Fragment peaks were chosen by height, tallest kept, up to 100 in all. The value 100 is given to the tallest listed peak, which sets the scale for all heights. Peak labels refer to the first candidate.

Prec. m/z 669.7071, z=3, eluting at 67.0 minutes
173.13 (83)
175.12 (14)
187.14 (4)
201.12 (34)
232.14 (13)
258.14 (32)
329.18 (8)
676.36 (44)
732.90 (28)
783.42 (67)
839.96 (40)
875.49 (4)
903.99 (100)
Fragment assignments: y1 = 175.12, y2 = 232.14, y12^2 = 676.36, y13^2 = 732.90, y14^2 = 783.42, y15^2 = 839.96, y16^2 = 875.49, y17^2 = 903.99, b2 = 201.12, b3 = 258.14, b4 = 329.18, a2 = 173.13
Possible sequences:
- SIGALTIGVVTRPFSFEGR	65%
- SLGALTIGVVTRPFSFEGR	25%
Observed mass: 2006.099 Da

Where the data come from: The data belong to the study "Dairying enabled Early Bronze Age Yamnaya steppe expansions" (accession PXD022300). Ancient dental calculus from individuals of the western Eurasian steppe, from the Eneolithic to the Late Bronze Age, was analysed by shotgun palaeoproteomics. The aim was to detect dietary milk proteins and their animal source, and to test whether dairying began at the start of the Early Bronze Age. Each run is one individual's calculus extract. Experimental condition: organism: Homo sapiens; material: dental calculus (ancient). The proteins underwent trypsin digestion. The spectra were recorded on Q Exactive HF.